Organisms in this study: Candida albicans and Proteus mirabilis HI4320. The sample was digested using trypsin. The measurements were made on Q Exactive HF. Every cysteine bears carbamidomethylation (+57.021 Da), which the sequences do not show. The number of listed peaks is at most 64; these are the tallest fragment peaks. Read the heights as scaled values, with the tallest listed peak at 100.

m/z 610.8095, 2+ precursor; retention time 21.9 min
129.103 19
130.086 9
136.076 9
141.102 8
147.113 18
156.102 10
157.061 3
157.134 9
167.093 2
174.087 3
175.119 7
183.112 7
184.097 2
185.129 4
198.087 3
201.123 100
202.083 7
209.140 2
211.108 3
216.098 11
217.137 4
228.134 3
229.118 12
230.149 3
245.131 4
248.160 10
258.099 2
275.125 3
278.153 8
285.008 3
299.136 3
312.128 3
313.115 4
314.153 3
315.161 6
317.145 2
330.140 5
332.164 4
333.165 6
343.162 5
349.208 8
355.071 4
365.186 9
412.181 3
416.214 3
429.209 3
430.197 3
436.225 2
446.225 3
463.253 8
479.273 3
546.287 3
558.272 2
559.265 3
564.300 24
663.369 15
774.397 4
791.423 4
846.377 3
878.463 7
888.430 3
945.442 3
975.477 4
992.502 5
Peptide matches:
1. DINSQVTNTTK: 0.99
Mods: none | Elemental formula: C49H85N15O21 | Monoisotopic mass: 1219.6044 Da | Explained intensity: 70% | Backbone bonds with an ion: 9 of 10 | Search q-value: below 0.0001 | Source protein: Flagellar hook-associated protein 1 (flgK, B4EYN0) | Taxon: Proteus mirabilis
Explained peaks:
129.103,y1-H2O
130.086,y1-NH3
147.113,y1
174.087,internal NS-CO
198.087,internal SQ-H2O
201.123,a2
202.083,internal NS
211.108,b2-H2O
216.098,internal SQ
228.134,internal IN
229.118,b2
230.149,y2-H2O
248.160,y2
299.136,internal TNT-H2O
312.128,internal NSQ-H2O
315.161,a3
317.145,internal TNT
330.140,internal NSQ
343.162,b3
349.208,y3
412.181,b4-H2O
416.214,internal SQVT
429.209,internal NSQV
430.197,b4
446.225,y4-NH3
463.253,y4
546.287,y5-H2O
564.300,y5
663.369,y6
774.397,y7-NH3
791.423,y7
878.463,y8
975.477,y9-NH3
992.502,y9